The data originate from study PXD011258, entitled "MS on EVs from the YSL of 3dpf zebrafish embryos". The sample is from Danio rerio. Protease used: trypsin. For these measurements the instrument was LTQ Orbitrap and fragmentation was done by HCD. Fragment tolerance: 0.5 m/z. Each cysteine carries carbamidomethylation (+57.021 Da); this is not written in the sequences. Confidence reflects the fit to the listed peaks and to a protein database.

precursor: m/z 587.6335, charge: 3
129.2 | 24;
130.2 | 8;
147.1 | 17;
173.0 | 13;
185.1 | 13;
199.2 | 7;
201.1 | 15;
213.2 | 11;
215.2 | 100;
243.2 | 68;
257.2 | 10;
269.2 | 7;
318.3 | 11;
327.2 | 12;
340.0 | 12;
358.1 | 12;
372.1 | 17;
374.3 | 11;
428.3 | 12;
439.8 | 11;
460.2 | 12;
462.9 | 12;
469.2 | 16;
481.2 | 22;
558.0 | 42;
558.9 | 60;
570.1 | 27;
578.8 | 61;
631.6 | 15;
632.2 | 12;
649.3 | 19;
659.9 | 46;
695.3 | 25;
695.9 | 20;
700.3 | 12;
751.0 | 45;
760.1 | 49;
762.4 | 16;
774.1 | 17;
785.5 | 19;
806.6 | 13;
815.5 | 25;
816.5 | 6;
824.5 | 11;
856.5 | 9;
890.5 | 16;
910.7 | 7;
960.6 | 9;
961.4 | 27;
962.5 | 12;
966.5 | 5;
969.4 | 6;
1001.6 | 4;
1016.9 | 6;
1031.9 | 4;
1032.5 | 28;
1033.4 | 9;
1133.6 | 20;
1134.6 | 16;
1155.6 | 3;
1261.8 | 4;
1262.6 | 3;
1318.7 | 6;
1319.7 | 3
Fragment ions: 147.1 -> y1, 215.2 -> a2, 243.2 -> b2, 257.2 -> y2-H2O, 372.1 -> b3, 481.2 -> y8²⁺, 631.6 -> y12²⁺, 632.2 -> y5-NH3, 649.3 -> y5, 659.9 -> y13²⁺, 695.3 -> y14²⁺, 751.0 -> y15-H2O²⁺, 760.1 -> y15²⁺, 762.4 -> y6, 815.5 -> y16-H2O²⁺, 824.5 -> y16²⁺, 890.5 -> y7, 961.4 -> y8, 962.5 -> y8 isotope, 1032.5 -> y9, 1033.4 -> y9 isotope, 1133.6 -> y10, 1134.6 -> y10 isotope, 1261.8 -> y12, 1262.6 -> y12 isotope, 1318.7 -> y13, 1319.7 -> y13 isotope
Possible sequences:
1. LEEAGGATAAQIEMNKK (confidence 99%)
Modified residues: none
Theoretical neutral mass: 1759.8774 Da
Matched intensity: 54%
Bond coverage: 12 of 16
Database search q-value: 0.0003
Observed mass: 1759.879 Da
Order taken from the database: G6-A7, E13-K16